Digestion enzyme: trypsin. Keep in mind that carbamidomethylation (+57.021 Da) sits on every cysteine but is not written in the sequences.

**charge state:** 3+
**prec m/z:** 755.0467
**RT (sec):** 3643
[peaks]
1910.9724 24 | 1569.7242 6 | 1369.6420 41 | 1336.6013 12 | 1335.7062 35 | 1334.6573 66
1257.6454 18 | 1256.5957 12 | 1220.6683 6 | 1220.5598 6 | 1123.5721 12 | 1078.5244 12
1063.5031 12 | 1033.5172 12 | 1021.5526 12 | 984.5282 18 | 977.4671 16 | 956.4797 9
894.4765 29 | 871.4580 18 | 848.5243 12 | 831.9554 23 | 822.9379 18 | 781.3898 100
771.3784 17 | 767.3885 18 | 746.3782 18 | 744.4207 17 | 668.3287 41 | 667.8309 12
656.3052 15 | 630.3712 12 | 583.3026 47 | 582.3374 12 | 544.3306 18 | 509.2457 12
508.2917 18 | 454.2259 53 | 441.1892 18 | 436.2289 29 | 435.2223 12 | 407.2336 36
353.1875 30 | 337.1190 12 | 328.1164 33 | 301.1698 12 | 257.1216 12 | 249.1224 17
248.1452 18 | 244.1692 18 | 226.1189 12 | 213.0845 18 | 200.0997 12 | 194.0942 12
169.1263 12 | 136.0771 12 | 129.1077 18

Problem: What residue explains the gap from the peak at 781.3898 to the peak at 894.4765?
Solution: Gap 113.0867: leucine or isoleucine (L/I), residue mass 113.0841.

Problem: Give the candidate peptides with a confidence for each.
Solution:
1. (-17.03)-QIQTFEAKPDDLLICTYPK, probability 99%

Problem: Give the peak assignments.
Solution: {"imm(Y)": 136.08, "y2+": 244.17, "internal PDD": 328.12, "b3+": 353.19, "y3+": 407.23, "b4+": 454.23, "y11++": 667.83, "y13++": 767.39, "y6+": 781.39, "y7+": 894.48, "b11+": 1256.60, "y11+": 1334.66, "b12+": 1369.64, "y16+": 1910.97}

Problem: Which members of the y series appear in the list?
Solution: y2, y3, y6, y7, y11, y13 and y16.

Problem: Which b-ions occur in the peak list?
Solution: b3, b4, b11 and b12.

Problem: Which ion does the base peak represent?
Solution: That peak, m/z 781.3898, is y6+: the last 6 residues (ICTYPK), charge 1+.